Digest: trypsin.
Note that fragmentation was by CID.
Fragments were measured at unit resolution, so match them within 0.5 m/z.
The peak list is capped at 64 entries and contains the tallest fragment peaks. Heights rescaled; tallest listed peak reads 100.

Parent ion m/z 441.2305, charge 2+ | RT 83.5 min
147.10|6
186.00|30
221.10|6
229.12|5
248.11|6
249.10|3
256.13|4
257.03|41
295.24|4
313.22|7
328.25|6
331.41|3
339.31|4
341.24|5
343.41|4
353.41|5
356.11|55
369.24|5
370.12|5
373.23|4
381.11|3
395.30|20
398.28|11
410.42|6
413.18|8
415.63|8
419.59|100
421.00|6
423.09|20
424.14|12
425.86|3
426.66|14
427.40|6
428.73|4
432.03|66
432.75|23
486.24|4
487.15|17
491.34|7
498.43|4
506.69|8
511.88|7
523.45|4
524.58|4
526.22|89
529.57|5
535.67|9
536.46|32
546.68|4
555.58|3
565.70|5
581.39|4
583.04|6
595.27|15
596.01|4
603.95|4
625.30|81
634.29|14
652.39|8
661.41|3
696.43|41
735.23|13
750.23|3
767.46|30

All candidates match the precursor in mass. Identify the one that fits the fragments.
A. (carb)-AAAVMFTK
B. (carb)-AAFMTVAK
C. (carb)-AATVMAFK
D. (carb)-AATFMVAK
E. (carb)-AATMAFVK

Option A, (carb)-AAAVMFTK. b and y ions matched: 14 for A, 6 for B, 7 for C, 7 for D and 6 for E.

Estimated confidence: probable, 90%
Fragment assignments: 147.10 -> y1; 186.00 -> b2; 229.12 -> a3; 248.11 -> y2; 257.03 -> b3; 356.11 -> b4; 395.30 -> y3; 432.03 -> p-H2O 2+; 487.15 -> b5; 526.22 -> y4; 625.30 -> y5; 634.29 -> b6; 696.43 -> y6; 735.23 -> b7; 767.46 -> y7